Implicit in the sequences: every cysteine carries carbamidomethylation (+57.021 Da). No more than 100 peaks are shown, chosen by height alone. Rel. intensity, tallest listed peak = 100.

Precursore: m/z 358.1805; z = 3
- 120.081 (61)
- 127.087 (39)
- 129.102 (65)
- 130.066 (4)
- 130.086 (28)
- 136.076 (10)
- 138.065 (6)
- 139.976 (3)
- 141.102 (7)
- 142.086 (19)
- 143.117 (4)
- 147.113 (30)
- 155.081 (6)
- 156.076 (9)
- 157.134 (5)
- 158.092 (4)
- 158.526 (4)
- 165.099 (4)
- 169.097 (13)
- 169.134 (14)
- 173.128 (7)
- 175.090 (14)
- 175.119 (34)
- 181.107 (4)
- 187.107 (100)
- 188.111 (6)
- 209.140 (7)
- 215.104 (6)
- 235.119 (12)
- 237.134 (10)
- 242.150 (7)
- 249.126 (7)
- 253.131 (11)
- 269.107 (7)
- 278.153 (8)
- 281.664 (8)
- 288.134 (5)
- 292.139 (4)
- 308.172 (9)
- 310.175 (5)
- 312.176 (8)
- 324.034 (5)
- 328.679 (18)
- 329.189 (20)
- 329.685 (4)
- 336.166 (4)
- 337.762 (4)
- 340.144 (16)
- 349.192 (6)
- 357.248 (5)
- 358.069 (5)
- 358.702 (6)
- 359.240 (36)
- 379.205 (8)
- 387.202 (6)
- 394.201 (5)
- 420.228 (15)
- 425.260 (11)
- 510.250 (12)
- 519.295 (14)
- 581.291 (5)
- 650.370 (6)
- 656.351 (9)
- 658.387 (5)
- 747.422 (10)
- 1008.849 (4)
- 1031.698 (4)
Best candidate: DVAMHVAAMK
Confidence: 99%
Mods: none
Chemical formula: C45H77N13O13S2
Monoisotopic mass: 1071.5205 Da
Precursor mass error: -0.8 ppm
Explained intensity: 41%
Cleavages seen: 8 of 9
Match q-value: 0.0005
Marked peaks: 129.102 y1-H2O | 130.086 y1-NH3 | 147.113 y1 | 187.107 a2 | 188.111 a2 M+1 | 215.104 b2 | 242.150 internal-VAA | 278.153 y2 | 308.172 internal-HVA | 328.679 y6++ | 340.144 internal-AMH | 349.192 y3 | 379.205 internal-HVAA | 394.201 y7++ | 420.228 y4 | 519.295 y5 | 656.351 y6

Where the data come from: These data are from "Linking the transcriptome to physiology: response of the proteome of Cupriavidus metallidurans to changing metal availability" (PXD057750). The specimen is from Cupriavidus metallidurans CH34. enzyme=trypsin. Instrument = Orbitrap Exploris 480; fragmentation = HCD.